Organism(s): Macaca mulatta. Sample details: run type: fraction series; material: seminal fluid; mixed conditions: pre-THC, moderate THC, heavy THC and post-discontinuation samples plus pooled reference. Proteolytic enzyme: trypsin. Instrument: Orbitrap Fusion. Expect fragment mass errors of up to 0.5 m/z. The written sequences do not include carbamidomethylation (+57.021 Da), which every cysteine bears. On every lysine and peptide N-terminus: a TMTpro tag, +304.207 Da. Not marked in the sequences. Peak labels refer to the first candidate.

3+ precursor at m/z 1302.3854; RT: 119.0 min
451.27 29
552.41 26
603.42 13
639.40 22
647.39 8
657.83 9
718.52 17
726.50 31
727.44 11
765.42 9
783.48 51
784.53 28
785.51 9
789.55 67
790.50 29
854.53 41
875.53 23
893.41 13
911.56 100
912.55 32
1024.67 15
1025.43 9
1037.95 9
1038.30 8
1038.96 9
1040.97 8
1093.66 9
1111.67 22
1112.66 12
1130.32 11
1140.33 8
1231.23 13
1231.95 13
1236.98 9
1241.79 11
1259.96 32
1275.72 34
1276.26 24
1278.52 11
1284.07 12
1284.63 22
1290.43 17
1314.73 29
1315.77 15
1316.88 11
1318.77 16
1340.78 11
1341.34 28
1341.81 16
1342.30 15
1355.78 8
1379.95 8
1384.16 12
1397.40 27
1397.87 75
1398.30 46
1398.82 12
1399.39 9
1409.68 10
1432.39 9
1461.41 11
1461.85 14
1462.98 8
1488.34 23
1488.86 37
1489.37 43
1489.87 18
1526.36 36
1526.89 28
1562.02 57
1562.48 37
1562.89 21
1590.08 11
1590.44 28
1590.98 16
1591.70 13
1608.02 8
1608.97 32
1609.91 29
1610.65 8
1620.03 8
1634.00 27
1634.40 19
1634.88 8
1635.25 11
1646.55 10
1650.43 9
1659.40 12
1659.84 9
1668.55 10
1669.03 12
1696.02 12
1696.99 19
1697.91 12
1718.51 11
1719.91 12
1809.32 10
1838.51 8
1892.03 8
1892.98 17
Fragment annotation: 911.56: y7, 1397.87: b25²⁺, 789.55: b6, 1562.02: b29²⁺, 783.48: y5, 854.53: y6, 1488.86: b27-H2O²⁺, 1526.36: b28²⁺, 1275.72: b23²⁺, 1608.97: y14-H2O, 912.55: y7 13C, 726.50: y4, 451.27: y1, 790.50: b6 13C, 1590.44: b30²⁺, 784.53: y5 13C, 1341.34: b24²⁺, 1634.00: b31²⁺, 552.41: y2, 1111.67: y9, 639.40: y3, 1696.99: b14, 718.52: b5, 1892.98: b16, 1024.67: y8, 1231.23: b22-H2O²⁺, 1112.66: y9 13C, 1697.91: b14 13C, 727.44: y4 13C, 1668.55: b32-H2O²⁺, 1432.39: b26-H2O²⁺, 1093.66: y9-H2O, 1038.30: b18-H2O²⁺, 647.39: b4, 1355.78: y11
Match: ALASAAPSQN[Deamidated]VFFSPVSISVSLAMLSLGAGSSTK (confidence 40%); alternatively ALASAAPSQ[Deamidated]NVFFSPVSISVSLAMLSLGAGSSTK (confidence 15%); alternatively none of these (confidence 45%)